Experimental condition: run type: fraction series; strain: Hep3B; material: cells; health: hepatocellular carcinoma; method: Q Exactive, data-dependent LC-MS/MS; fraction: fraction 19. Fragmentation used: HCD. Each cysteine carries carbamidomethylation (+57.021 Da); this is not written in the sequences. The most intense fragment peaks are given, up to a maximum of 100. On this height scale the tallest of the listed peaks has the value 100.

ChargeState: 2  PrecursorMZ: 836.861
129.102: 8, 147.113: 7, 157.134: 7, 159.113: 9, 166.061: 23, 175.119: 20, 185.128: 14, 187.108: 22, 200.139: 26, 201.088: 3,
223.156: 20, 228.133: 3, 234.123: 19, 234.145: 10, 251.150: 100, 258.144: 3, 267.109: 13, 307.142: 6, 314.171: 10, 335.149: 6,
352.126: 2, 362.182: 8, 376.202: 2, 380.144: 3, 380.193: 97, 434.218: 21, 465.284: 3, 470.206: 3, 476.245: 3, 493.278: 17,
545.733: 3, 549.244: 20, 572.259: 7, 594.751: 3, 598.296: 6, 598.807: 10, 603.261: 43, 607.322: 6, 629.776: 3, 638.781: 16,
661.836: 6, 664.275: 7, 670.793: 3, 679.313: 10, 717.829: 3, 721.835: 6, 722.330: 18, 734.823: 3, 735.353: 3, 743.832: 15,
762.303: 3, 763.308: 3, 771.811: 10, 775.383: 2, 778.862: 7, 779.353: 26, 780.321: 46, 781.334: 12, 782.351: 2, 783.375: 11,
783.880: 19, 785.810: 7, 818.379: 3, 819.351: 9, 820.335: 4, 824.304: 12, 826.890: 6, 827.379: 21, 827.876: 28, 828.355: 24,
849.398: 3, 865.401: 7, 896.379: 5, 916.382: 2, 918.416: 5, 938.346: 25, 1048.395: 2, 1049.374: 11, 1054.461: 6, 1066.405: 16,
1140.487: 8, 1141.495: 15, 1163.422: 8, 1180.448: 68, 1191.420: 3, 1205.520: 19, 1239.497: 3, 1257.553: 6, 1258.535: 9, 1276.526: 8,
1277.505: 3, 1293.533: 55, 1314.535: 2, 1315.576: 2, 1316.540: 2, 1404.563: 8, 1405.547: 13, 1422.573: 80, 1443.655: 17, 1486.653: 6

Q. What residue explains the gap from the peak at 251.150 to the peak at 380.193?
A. The interval measures 129.043 and matches glutamate (E), residue mass 129.043.

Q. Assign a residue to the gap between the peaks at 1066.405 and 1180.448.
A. A gap of 114.043 fits asparagine (N), residue mass 114.043.

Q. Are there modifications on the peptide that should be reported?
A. No, nothing to report.

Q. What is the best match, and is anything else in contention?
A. LHEINQNCDDVCR
Match confidence: 99%

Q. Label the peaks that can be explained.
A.
mz,ion
175.119,y1
200.139,int. IN-CO
223.156,a2
228.133,int. IN
251.150,b2
267.109,int. HE
335.149,y2
362.182,b3-H2O
380.193,b3
434.218,y3
465.284,a4
493.278,b4
549.244,y4
607.322,b5
664.275,y5
771.811,y12-NH3^2
780.321,y12^2
824.304,y6
828.355,precursor-NH3^2
938.346,y7
1048.395,y8-H2O
1049.374,y8-NH3
1066.405,y8
1163.422,y9-NH3
1180.448,y9
1239.497,b10
1293.533,y10
1404.563,y11-H2O
1405.547,y11-NH3
1422.573,y11

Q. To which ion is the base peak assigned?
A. Assignment for m/z 251.150: b2, i.e. the first 2 residues (LH), charge 1+.

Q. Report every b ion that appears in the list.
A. b2, b3, b4, b5 and b10.

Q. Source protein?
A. Ras-related protein Rab-35 (RAB35, Q15286), residues 103 to 115.

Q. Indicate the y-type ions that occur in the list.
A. y1, y2, y3, y4, y5, y6, y7, y8, y9, y10, y11 and y12.